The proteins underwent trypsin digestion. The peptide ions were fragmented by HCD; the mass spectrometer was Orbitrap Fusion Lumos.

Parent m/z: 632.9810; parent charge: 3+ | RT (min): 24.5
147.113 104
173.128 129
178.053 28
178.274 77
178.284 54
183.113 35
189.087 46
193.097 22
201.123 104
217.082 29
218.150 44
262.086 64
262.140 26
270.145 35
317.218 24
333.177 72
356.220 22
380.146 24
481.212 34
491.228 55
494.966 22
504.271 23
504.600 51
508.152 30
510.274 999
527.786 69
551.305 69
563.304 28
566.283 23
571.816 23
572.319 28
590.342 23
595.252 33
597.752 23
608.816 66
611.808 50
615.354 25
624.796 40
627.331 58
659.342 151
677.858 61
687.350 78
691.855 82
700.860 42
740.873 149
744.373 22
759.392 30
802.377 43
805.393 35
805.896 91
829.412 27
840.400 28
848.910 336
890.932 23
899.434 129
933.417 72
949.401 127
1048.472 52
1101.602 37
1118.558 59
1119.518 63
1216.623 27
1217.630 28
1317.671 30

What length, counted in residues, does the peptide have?
It has 17 residues.

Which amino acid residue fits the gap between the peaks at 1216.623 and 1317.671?
The residue matching the gap of 101.048 is threonine (T), residue mass 101.048.

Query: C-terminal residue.
K = lysine.

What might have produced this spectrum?
VTSEYTDGSQQRLVGEK (99%)

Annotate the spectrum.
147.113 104 y1
173.128 129 a2
178.053 28 none
178.274 77 none
178.284 54 none
183.113 35 b2-18
189.087 46 none
193.097 22 none
201.123 104 b2
217.082 29 none
218.150 44 none
262.086 64 none
262.140 26 none
270.145 35 b3-18
317.218 24 none
333.177 72 y3
356.220 22 none
380.146 24 int SEY
481.212 34 none
491.228 55 none
494.966 22 none
504.271 23 none
504.600 51 none
508.152 30 none
510.274 999 none
527.786 69 none
551.305 69 y10^2+
563.304 28 none
566.283 23 none
571.816 23 none
572.319 28 none
590.342 23 none
595.252 33 none
597.752 23 none
608.816 66 y11^2+
611.808 50 none
615.354 25 none
624.796 40 none
627.331 58 none
659.342 151 y12^2+
677.858 61 none
687.350 78 none
691.855 82 none
700.860 42 none
740.873 149 y13^2+
744.373 22 none
759.392 30 none
802.377 43 none
805.393 35 y14^2+
805.896 91 none
829.412 27 none
840.400 28 y15-17^2+
848.910 336 y15^2+
890.932 23 none
899.434 129 y16^2+
933.417 72 none
949.401 127 none
1048.472 52 none
1101.602 37 y10
1118.558 59 none
1119.518 63 none
1216.623 27 y11
1217.630 28 y11 iso1
1317.671 30 y12

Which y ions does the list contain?
y1, y3, y10, y11, y12, y13, y14, y15 and y16.

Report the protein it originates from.
Microtubule-associated tumor suppressor 1 (MTUS1, Q9ULD2, Homo sapiens), residues 271 to 287.

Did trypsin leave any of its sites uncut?
1 missed, following R12.

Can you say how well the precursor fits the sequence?
Calculated m/z: 632.9814; error: -0.7 ppm.